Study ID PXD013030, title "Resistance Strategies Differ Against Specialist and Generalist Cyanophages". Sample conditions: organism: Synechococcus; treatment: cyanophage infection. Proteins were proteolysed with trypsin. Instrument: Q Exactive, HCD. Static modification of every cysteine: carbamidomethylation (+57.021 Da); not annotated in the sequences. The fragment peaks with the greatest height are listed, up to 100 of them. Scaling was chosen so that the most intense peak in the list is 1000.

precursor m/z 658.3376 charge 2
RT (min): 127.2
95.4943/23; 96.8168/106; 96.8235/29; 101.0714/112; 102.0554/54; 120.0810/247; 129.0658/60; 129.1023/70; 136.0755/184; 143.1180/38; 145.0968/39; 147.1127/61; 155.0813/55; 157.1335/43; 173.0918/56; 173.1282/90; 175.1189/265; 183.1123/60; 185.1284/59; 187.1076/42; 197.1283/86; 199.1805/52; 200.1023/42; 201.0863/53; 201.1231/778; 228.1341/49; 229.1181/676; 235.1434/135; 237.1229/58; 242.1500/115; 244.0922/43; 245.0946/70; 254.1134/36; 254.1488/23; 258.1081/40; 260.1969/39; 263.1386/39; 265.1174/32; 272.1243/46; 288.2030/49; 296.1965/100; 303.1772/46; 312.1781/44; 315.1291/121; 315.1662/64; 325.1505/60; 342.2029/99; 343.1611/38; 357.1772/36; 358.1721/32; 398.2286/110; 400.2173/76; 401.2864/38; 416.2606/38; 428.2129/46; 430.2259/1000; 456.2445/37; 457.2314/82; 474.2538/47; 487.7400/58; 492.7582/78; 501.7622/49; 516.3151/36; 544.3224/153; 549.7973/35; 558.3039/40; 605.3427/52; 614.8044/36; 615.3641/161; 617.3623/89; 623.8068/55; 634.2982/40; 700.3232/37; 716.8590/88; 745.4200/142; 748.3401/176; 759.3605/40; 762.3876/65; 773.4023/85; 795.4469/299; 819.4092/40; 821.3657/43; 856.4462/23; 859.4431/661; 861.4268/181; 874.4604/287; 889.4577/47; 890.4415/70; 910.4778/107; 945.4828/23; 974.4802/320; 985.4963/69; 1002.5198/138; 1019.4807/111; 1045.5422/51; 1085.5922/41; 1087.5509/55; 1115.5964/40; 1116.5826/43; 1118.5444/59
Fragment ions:
m/z 175.12: y1 +R
m/z 303.18: y2 +Q
m/z 416.26: y3 +L
m/z 544.32: y5 +GA
m/z 615.36: y6 +A
m/z 762.39: y7 +M(+15.99)
m/z 859.44: y8 +P
m/z 430.23: y8^2+
m/z 974.48: y9 +D
m/z 487.74: y9^2+
m/z 1087.55: y10 +L
m/z 229.12: b2 +DL
m/z 342.20: b3 +L
m/z 457.23: b4 +D
m/z 795.45: y8-64
m/z 398.23: y8-64^2+
m/z 910.48: y9-64
m/z 201.12: a2
m/z 157.13: internal AL-28
m/z 185.13: internal AL
m/z 242.15: internal LQ
m/z 245.09: internal PM(+15.99)
m/z 101.07: Imm-Q
Best hit: DLLDPM(+15.99)AGALQR
Estimated confidence: 0.99
Other candidates: nothing close
Mass error: +0.3 ppm
Bonds covered: 9 of 11
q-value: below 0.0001
Observed mass: 1314.661 Da
Likely also present: AGADIISVQVEACPHLHR, charge 3, m/z 658.34; its peaks: b2 129.07, b3 200.10, y2 312.18, b4 315.13, b5 428.21, y6 819.41, y7 890.44, y8 1019.48, y9 1118.54